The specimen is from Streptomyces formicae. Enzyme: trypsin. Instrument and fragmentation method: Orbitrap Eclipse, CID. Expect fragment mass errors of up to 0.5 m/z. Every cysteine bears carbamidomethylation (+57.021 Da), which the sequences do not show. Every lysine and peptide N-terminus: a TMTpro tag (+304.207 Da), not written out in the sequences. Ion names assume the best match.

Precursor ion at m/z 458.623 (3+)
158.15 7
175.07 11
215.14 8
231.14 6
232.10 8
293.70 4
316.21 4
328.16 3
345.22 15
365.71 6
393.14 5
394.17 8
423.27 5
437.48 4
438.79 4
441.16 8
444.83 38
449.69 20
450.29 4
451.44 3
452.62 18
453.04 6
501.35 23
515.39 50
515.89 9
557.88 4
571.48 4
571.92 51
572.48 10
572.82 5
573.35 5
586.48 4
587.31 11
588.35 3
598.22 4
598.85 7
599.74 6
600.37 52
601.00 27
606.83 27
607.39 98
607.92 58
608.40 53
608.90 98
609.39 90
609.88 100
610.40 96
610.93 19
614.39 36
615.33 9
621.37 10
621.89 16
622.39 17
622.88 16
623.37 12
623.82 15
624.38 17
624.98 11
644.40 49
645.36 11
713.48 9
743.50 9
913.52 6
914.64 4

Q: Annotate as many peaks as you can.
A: y1-NH3 (158.15) | y1 (175.07) | y2-NH3 (215.14) | b1^2+ (231.14) | y2 (232.10) | b3^2+ (316.21) | y3-NH3 (328.16) | y3 (345.22) | b4^2+ (365.71) | b5^2+ (394.17) | precursor-H2O^3+ (452.62) | b2-NH3 (501.35) | b7^2+ (515.39) | b8^2+ (571.92) | y5 (587.31) | y5 isotope (588.35) | b9^2+ (600.37) | b3-NH3 (614.39) | b3-NH3 isotope (615.33) | y6 (644.40) | y6 isotope (645.36) | b4-NH3 (713.48) | y7 (743.50) | y9 (913.52) | y9 isotope (914.64)

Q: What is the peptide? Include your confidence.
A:
#1 RGLVGEIIGR (0.99)